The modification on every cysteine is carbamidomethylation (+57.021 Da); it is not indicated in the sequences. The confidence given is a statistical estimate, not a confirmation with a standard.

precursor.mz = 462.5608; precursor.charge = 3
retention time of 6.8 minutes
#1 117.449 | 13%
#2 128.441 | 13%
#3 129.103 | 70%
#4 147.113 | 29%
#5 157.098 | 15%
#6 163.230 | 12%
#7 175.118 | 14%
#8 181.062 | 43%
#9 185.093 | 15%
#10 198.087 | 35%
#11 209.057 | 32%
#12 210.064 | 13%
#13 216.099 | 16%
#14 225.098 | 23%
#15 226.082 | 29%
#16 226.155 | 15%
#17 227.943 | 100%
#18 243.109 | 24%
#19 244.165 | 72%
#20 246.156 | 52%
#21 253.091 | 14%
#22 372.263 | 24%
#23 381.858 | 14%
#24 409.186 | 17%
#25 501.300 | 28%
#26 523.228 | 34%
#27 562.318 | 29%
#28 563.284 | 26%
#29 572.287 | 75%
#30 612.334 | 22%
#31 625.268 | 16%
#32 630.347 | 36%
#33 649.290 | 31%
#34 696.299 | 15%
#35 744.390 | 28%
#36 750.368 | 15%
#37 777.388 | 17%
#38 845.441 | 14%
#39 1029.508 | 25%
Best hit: QNPSNTNEEKPK
Chance of being right: 99%
Not ruled out: -
Error: +1.7 ppm | Protein match: WW domain-binding protein 4 (Wbp4, Q61048) | Location: 275-286 | Protein's organism: Mus musculus | Measured neutral mass: 1384.661 Da | Stretches of unproven order: Q1-N2, P3-N5
Assigned peaks: 129.103 = y1-H2O, 147.113 = y1, 157.098 = internal PS-CO, 185.093 = internal PS, 198.087 = internal NT-H2O, 216.099 = internal NT, 225.098 = b2-H2O, 226.082 = b2-NH3, 226.155 = y2-H2O, 243.109 = b2, 244.165 = y2, 372.263 = y3, 381.858 = y10+++, 409.186 = b4-H2O, 501.300 = y4, 523.228 = b5-H2O, 563.284 = y10-H2O++, 572.287 = y10++, 612.334 = y5-H2O, 625.268 = b6-NH3, 630.347 = y5, 744.390 = y6, 845.441 = y7

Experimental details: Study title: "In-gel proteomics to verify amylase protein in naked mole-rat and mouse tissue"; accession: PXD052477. Organisms in this study: Mus musculus and Heterocephalus glaber. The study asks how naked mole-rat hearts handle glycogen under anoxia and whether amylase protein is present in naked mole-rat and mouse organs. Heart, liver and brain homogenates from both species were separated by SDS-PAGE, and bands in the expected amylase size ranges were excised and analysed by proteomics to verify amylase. Recorded for this sample: extract: in-gel tryptic digest. Digest: trypsin. Instrument: Orbitrap Exploris 480; fragmentation: HCD.